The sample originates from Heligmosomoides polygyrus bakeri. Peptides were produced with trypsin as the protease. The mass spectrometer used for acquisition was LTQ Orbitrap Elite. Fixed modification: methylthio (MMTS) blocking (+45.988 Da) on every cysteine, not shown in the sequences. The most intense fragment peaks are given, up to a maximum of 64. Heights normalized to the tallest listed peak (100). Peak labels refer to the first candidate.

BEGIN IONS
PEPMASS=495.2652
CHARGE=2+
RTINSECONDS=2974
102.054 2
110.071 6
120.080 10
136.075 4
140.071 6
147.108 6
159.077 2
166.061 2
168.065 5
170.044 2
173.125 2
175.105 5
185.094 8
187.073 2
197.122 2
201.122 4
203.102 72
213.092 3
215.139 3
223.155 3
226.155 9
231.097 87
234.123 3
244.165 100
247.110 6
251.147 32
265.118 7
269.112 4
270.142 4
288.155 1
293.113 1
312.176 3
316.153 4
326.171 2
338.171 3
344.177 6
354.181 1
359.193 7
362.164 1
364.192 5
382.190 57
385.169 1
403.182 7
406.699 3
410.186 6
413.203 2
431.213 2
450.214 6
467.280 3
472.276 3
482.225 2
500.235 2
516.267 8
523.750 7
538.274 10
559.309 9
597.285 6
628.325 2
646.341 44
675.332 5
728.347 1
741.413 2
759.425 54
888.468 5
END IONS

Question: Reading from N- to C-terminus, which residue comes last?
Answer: K, lysine.

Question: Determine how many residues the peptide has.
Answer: 9 residues long.

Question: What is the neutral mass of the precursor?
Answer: Applying (m/z − 1.00728) × 2 yields 988.516 Da.

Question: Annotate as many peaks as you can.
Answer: 102.054 -> imm. E, 201.122 -> int. IS, 203.102 -> a2, 226.155 -> y2-H2O, 231.097 -> b2, 244.165 -> y2, 270.142 -> int. ISS-H2O, 288.155 -> int. ISS, 316.153 -> int. SID, 326.171 -> b3-H2O, 359.193 -> y3, 403.182 -> int. SSID, 413.203 -> b4-H2O, 431.213 -> b4, 472.276 -> y4, 500.235 -> b5-H2O, 559.309 -> y5, 628.325 -> y6-H2O, 646.341 -> y6, 728.347 -> b7-H2O, 741.413 -> y7-H2O, 759.425 -> y7, 888.468 -> y8

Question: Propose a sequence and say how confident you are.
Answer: TEISSIDPK
Conf.: probable
Runners-up: nothing close

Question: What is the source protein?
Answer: Transthyretin-like family protein (HPBE_LOCUS26383, A0A183GUL4), residues 100 to 108.